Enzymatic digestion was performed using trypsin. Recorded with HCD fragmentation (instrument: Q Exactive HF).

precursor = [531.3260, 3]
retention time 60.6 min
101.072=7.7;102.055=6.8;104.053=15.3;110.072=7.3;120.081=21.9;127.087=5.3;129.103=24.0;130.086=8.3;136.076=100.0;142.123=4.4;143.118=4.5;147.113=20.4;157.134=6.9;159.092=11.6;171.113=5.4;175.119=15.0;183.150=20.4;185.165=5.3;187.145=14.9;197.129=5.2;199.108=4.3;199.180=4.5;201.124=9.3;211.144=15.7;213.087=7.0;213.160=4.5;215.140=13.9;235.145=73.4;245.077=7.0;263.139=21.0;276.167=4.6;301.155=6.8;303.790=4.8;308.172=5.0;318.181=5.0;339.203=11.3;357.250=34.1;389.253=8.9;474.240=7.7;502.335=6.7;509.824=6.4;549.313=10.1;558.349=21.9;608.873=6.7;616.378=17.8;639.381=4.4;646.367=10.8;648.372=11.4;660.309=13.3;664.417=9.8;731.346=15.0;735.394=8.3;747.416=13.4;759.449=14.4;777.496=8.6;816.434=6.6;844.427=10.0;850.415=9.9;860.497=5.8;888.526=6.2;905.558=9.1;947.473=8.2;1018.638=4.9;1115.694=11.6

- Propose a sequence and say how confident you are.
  {"YVLTPLQLGHIPLK": "99%"}

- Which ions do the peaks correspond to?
  m/z 101.072: immonium Q
m/z 110.072: immonium H
m/z 129.103: y(1)-H2O
m/z 130.086: y(1)-NH3
m/z 136.076: immonium Y
m/z 143.118: internal LG-CO
m/z 147.113: y(1)
m/z 171.113: internal LG
m/z 183.150: internal PL-CO
m/z 185.165: internal VL-CO
m/z 187.145: internal LT-CO
m/z 197.129: internal LT-H2O
m/z 199.108: internal TP
m/z 211.144: internal PL
m/z 213.160: internal VL
m/z 215.140: internal LT
m/z 235.145: a(2)
m/z 263.139: b(2)
m/z 308.172: internal LGH
m/z 339.203: internal PLQ
m/z 357.250: y(3)
m/z 389.253: y(7)^2
m/z 509.824: y(9)^2
m/z 558.349: y(10)^2
m/z 608.873: y(11)^2
m/z 646.367: internal PLQLGH
m/z 664.417: y(6)
m/z 777.496: y(7)
m/z 888.526: y(8)-NH3
m/z 905.558: y(8)
m/z 1018.638: y(9)
m/z 1115.694: y(10)

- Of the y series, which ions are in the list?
  y1, y3, y6, y7, y8, y9, y10 and y11.

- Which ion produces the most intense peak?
  The identity of the m/z 136.076 peak is immonium Y: the immonium ion of tyrosine.

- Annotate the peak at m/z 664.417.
  Peak at m/z 664.417, assigned y(6): the last 6 residues (GHIPLK), charge 1+.

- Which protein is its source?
  C3 and PZP-like alpha-2-macroglobulin domain-containing protein 8 (LOC116306501, A0A6P8J4K2, Actinia tenebrosa), residues 948 to 961.